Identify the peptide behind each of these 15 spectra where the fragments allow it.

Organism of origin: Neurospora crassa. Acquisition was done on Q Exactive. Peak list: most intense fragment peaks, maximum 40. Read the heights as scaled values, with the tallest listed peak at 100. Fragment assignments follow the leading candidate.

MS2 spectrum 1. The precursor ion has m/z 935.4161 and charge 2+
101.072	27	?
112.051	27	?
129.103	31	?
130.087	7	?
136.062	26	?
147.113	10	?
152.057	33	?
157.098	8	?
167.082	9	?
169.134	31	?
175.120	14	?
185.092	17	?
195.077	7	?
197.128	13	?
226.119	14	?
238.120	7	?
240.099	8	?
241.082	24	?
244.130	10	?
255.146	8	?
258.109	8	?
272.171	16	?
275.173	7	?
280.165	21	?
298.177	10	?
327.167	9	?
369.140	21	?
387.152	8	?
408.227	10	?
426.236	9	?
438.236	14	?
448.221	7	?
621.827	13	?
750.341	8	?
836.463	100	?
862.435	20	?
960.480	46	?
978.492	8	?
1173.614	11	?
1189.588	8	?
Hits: unassigned

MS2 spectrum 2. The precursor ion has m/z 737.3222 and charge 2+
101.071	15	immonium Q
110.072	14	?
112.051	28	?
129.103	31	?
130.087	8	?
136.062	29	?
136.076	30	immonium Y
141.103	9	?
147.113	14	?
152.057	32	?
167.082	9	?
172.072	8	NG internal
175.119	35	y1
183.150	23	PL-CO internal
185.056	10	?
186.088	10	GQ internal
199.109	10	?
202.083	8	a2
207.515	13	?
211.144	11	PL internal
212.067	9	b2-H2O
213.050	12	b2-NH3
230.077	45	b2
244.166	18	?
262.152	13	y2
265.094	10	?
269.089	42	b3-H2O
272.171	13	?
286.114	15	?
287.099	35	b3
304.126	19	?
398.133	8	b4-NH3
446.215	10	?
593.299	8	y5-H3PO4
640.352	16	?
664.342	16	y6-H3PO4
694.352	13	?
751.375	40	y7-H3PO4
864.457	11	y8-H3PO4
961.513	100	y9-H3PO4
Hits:
#1 DNGQPLSAS[Phospho]YVSR [0.95]

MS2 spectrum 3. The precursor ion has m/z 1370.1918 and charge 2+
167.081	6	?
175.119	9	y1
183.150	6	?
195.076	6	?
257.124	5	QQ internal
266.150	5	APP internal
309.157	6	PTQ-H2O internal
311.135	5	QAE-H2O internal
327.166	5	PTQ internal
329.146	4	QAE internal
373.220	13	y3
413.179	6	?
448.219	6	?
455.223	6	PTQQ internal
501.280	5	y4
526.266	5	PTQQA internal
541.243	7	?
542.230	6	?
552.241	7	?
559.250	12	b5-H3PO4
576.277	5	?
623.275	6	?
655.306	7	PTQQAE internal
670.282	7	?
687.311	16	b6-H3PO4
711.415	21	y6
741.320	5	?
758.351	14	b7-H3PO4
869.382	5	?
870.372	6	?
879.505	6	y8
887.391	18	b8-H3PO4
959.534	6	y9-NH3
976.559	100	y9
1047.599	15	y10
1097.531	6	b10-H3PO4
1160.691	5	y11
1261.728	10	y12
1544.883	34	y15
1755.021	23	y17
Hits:
#1 YS[Phospho]PTQQAEPIPSVTLAPPAPIQPTR [0.85]
#2 YSPT[Phospho]QQAEPIPSVTLAPPAPIQPTR [0.10]
Positional isomers that this scan does not fully resolve.

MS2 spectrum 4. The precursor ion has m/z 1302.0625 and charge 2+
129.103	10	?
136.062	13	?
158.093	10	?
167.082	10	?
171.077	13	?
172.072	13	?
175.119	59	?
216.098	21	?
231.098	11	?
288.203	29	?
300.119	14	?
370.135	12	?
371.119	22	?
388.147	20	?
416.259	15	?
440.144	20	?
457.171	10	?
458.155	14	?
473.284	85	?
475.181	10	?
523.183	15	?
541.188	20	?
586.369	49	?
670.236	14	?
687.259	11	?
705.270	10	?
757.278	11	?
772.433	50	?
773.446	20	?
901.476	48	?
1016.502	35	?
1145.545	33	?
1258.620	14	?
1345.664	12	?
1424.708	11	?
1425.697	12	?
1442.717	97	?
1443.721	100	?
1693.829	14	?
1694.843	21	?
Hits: unassigned

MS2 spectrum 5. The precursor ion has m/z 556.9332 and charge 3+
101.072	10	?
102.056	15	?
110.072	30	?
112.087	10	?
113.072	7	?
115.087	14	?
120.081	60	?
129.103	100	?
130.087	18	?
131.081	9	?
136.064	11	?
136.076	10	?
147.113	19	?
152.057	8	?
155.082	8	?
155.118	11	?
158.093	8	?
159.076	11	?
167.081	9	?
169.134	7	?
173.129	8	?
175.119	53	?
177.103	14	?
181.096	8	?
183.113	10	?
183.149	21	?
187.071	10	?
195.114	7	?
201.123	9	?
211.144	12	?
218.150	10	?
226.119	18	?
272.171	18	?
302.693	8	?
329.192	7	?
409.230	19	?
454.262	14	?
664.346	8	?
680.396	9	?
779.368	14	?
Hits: no peptide assigned

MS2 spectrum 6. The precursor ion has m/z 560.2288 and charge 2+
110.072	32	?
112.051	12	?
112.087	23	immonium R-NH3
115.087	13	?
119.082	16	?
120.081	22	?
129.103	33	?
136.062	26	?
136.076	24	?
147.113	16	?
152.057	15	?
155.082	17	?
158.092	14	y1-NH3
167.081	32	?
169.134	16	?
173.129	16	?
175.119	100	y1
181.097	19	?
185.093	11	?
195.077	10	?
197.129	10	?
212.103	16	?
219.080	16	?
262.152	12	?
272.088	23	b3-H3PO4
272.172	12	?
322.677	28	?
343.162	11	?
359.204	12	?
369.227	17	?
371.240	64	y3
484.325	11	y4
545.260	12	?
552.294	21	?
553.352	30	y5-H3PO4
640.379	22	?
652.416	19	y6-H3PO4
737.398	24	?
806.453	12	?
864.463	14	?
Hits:
#1 SS[Phospho]DVS[Phospho]LPVR [0.60]
#2 S[Phospho]SDVS[Phospho]LPVR [0.40]
Positional isomers that this scan does not fully resolve.

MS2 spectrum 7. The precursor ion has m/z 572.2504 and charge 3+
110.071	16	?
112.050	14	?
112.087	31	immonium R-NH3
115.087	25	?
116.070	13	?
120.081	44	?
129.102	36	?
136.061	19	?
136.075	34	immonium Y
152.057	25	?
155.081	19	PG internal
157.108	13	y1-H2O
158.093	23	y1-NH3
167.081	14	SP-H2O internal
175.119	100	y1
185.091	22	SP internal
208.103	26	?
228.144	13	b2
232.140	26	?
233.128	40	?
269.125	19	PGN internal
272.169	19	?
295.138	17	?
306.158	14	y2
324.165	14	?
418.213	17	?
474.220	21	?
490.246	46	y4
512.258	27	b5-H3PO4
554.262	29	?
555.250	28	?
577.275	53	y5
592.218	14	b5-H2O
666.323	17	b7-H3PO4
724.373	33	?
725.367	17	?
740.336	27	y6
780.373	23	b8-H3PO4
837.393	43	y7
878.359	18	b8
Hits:
#1 RAS[Phospho]QSPGNPYSPSMR [0.50]
#2 RASQS[Phospho]PGNPYSPSMR [0.45]
Positional isomers that this scan does not fully resolve.

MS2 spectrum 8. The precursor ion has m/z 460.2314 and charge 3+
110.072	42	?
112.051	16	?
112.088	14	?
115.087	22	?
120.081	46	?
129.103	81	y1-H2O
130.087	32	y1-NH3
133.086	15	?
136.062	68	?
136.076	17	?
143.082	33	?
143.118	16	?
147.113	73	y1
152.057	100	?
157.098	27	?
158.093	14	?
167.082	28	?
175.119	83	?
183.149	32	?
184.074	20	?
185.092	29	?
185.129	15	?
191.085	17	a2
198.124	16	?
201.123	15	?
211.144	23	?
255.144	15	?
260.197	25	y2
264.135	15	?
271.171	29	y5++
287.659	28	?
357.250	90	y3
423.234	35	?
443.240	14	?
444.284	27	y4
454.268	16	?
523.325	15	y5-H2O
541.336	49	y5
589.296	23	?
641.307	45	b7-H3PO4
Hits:
#1 SMS[Phospho]KGPAVPSPLK [0.55]
#2 S[Phospho]MSKGPAVPSPLK [0.45]
Positional isomers that this scan does not fully resolve.

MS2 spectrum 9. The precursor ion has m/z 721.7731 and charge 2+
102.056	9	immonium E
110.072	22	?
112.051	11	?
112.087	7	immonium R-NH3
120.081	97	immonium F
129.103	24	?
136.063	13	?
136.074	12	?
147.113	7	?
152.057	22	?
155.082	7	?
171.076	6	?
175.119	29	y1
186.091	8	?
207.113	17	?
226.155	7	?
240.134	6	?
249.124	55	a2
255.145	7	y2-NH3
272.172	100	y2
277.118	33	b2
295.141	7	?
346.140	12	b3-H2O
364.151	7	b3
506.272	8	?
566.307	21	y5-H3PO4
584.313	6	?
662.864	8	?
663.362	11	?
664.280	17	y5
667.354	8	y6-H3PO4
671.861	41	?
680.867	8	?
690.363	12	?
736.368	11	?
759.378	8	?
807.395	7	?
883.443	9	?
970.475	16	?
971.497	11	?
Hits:
#1 FESFS[Phospho]TPNT[Phospho]PR [0.60]
#2 FES[Phospho]FSTPNT[Phospho]PR [0.20]
#3 FESFST[Phospho]PNT[Phospho]PR [0.10]
#4 FESFS[Phospho]T[Phospho]PNTPR [0.05]
Positional isomers that this scan does not fully resolve.

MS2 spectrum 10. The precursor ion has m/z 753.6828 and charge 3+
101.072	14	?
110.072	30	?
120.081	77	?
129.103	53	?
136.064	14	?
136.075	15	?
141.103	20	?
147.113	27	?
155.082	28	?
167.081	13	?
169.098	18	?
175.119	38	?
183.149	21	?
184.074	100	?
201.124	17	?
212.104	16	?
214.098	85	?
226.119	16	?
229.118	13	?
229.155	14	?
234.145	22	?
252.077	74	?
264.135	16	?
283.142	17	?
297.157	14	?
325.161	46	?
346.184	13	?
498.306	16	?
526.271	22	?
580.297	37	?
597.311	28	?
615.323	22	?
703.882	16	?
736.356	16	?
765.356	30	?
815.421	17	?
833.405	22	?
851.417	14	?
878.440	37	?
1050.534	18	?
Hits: unassigned

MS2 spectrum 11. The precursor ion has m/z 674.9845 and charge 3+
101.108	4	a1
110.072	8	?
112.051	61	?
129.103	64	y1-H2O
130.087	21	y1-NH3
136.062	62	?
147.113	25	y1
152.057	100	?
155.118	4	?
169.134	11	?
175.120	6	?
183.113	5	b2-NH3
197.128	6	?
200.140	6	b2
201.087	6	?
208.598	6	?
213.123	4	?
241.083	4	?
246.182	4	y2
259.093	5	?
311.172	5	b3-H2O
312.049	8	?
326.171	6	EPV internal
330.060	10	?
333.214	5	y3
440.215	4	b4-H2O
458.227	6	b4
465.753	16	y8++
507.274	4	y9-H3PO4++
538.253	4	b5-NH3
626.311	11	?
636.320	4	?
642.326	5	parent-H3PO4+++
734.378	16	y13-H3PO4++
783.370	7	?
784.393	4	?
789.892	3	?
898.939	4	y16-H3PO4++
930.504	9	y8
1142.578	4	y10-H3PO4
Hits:
#1 KAEEPVEET[Phospho]PQRSESVK [0.99]

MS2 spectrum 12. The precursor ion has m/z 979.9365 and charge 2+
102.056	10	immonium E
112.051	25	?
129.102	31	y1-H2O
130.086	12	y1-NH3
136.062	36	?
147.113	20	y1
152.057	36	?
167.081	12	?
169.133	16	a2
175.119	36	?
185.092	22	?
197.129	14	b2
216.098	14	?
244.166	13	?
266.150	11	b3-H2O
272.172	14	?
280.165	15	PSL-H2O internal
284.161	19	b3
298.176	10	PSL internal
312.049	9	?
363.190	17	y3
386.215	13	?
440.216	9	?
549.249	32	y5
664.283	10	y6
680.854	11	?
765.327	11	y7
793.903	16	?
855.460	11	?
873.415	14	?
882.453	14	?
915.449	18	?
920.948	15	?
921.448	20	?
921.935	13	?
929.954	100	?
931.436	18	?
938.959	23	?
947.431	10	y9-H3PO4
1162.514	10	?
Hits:
#1 VPSLTNSSQS[Phospho]ITDGESEK [0.80]
#2 VPSLTNSS[Phospho]QSITDGESEK [0.10]
Positional isomers that this scan does not fully resolve.

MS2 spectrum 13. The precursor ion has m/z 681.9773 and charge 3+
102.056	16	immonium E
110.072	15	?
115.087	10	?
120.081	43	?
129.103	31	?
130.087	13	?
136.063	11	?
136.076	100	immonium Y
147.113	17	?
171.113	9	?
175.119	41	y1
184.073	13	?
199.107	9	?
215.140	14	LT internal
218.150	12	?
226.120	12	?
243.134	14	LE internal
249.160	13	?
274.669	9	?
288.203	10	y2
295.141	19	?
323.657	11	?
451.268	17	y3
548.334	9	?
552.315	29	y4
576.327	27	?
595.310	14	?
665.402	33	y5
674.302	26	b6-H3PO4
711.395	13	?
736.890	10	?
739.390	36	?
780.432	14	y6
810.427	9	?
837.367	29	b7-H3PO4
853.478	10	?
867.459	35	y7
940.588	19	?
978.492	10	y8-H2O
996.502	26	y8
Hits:
#1 S[Phospho]RPAS[Phospho]IYLESDLTYLR [0.98]

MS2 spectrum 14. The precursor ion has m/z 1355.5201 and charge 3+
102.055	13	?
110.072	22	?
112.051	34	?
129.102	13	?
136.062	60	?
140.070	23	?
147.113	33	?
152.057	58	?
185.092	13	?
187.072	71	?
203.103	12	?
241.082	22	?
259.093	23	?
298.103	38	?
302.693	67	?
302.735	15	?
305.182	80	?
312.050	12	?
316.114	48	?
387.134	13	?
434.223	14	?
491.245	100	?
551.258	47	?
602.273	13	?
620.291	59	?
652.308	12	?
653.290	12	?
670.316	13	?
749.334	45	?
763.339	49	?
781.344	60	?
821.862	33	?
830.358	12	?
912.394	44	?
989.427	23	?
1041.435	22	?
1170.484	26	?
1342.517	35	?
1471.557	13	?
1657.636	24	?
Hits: unassigned

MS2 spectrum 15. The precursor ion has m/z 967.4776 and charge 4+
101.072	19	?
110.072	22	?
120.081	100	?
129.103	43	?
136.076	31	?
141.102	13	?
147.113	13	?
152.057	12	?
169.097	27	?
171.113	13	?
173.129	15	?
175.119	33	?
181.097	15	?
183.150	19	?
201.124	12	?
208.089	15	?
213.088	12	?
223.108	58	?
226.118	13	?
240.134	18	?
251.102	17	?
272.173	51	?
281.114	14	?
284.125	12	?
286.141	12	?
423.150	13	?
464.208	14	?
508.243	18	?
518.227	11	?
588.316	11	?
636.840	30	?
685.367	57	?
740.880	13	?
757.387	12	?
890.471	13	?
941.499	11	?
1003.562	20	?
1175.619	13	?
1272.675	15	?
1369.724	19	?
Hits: no reliable match